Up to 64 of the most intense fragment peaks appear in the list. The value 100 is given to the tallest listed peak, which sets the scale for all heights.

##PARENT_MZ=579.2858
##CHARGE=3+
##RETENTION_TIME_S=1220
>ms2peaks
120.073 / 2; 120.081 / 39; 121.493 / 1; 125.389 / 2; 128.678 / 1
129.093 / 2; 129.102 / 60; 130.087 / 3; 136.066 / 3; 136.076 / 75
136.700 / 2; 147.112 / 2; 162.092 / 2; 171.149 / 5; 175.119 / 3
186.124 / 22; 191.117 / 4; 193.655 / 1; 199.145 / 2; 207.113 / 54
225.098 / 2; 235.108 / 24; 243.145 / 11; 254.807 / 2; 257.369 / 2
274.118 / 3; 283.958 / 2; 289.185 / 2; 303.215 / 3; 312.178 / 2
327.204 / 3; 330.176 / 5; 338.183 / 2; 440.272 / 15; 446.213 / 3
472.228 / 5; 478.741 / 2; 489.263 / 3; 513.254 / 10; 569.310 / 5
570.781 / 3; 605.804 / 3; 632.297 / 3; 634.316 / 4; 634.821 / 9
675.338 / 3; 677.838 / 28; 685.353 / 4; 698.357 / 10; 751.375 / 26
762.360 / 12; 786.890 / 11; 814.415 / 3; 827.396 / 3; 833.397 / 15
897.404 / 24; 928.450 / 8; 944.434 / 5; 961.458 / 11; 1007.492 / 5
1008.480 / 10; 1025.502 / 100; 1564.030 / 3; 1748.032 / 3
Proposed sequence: YAFSGGKPTEEEHRK
P(correct): 0.99
PTMs: none | Formula: C76H114N22O25 | Theoretical neutral mass: 1734.8325 Da | Error: +1.7 ppm | Share of listed intensity explained: 78% | Measured neutral mass: 1734.836 Da | Stretches of unproven order: G6-K7
Fragment assignments:
  1025.502 y8
  136.076 Y immonium
  129.102 y1-H2O
  207.113 a2
  120.081 F immonium
  677.838 y12^2+
  751.375 y13^2+
  235.108 b2
  186.124 GK internal
  440.272 y3
  243.145 GGK internal
  786.890 y14^2+
  513.254 y8^2+
  1008.480 y8-NH3
  698.357 y5
  928.450 y7
  569.310 y4
  1007.492 y8-H2O
  330.176 SGGK internal
  634.316 y11^2+
  303.215 y2
  327.204 KPT internal
  605.804 y10^2+
  446.213 b9-H2O^2+
  827.396 y6
  130.087 y1-NH3
  147.112 y1

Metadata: Sample source (organism): Mytilus edulis. Sample conditions: material: digestive gland mitochondria; extract: phosphoprotein enrichment; treatment: hypoxia-reoxygenation (10 min anoxia, 15 min reoxygenation). Digestion protease: trypsin. Instrument used: Q Exactive.